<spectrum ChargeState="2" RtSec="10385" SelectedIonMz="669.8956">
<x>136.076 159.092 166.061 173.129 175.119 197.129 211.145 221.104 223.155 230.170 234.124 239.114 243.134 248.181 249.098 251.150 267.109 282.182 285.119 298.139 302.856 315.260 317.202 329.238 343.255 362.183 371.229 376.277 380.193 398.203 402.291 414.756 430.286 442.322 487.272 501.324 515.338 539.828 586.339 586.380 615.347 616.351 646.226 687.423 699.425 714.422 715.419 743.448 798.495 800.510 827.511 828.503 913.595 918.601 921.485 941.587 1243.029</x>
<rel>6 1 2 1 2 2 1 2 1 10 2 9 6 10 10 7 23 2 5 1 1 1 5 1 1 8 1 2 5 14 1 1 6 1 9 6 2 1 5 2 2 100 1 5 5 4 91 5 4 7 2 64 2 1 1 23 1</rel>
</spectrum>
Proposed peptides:
- (+229.16)-SLADVIIHEI, firm
Molecular formula: C58[13C]4H104N13[15N]O18
Precursor mass error: +0.7 ppm
Matched intensity: 80%
Bond coverage: 8 of 9
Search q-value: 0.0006
Specificity: one end was not made by the enzyme
Ions assigned: 223.155 (IH-28 internal), 230.170 (whole tag), 239.114 (HE-28 internal), 243.134 (y2-18), 249.098 (HE-18 internal), 251.150 (IH internal), 267.109 (HE internal), 317.202 (b1), 380.193 (y3-18), 398.203 (y3), 402.291 (a2), 430.286 (b2), 501.324 (b3), 539.828 (b8^2), 616.351 (b4), 687.423 (a5), 715.419 (b5), 800.510 (a6), 828.503 (b6), 913.595 (a7), 941.587 (b7)

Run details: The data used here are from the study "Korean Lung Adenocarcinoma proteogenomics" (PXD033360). Material from Homo sapiens was analysed. Sample conditions: material: lung tissue; clinical group: never-smoker lung adenocarcinoma without EGFR or ALK alteration; extract: tryptic peptides, high-pH reversed-phase fraction, global proteome; fraction: 16. Digestion protease: trypsin. MS instrument: Q Exactive | fragmentation: HCD.